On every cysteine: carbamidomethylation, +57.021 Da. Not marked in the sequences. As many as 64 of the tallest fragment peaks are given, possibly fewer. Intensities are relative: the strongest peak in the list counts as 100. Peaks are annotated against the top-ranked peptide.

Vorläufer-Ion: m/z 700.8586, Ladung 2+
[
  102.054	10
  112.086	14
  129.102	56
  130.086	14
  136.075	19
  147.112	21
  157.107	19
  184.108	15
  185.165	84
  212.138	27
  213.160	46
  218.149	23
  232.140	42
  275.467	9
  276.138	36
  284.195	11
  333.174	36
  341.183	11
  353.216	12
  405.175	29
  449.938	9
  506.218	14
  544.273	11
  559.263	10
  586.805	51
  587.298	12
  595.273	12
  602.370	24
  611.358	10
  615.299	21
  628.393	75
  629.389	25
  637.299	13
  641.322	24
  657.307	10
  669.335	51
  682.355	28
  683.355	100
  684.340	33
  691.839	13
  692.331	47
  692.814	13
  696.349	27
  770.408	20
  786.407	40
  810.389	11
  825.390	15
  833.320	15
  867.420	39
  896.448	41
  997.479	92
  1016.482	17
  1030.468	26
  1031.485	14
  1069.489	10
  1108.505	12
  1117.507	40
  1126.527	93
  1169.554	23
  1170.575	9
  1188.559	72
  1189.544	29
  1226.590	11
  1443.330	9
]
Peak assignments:
- immonium E, 102.054
- y1-H2O+, 129.102
- y1-NH3+, 130.086
- immonium Y, 136.075
- y1+, 147.112
- a2+, 185.165
- b2+, 213.160
- y2+, 218.149
- b3+, 284.195
- y3+, 333.174
- b4-H2O+, 353.216
- y10++, 559.263
- p-H2O++, 691.839
- p-NH3++, 692.331
- y7+, 810.389
- y8+, 867.420
- y9+, 1030.468
- y10+, 1117.507
- y11+, 1188.559
Sequences that fit:
  IVASYGGEYKDAK (near certain)
Precursor mass error: +3.1 ppm
Matched intensity: 33%
Cleavages seen: 8 of 12
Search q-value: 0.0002
Precursor neutral mass: 1399.703 Da
Further peaks fit a co-eluting peptide: M(ox)KETAESYLGEK (2+, m/z 701.33): b2+ 276.138, b3+ 405.175, y6+ 696.349, y7+ 825.390, y9+ 997.479

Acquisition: The proteins were cleaved with trypsin. Measured on Orbitrap Exploris 480 (HCD).